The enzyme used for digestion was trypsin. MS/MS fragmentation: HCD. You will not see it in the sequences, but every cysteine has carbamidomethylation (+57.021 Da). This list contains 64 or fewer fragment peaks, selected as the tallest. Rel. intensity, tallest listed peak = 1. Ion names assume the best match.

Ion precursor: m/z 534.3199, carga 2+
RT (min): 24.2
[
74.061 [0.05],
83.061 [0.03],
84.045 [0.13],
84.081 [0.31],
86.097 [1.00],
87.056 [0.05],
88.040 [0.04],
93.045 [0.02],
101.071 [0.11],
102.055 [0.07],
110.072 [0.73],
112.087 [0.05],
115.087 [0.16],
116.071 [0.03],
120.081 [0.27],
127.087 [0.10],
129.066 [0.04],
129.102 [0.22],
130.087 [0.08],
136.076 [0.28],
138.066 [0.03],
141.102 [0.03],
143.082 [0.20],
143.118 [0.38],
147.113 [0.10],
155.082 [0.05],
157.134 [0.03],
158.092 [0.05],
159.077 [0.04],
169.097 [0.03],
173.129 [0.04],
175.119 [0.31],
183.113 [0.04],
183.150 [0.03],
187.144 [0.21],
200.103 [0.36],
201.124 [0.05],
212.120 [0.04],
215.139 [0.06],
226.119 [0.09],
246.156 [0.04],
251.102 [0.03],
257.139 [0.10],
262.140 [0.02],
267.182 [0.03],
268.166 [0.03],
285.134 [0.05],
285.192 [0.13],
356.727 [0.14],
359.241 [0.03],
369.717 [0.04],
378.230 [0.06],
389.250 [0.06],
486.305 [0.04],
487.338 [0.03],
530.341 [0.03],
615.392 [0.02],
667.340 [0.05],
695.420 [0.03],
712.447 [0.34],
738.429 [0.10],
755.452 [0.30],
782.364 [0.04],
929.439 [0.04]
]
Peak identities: [(84.045, "imm Q-17"), (86.097, "imm L/I"), (101.071, "imm Q"), (112.087, "imm R-17"), (115.087, "a2"), (143.082, "b2"), (158.092, "y1-17"), (175.119, "y1"), (200.103, "b3"), (246.156, "y2"), (268.166, "internal GIP"), (359.241, "y3"), (369.717, "y6-17^2"), (378.230, "y6^2"), (530.341, "y4"), (738.429, "y6-17"), (755.452, "y6")]
What it could be: {"AAGIPQK[Carbamyl]LAR": "55%"}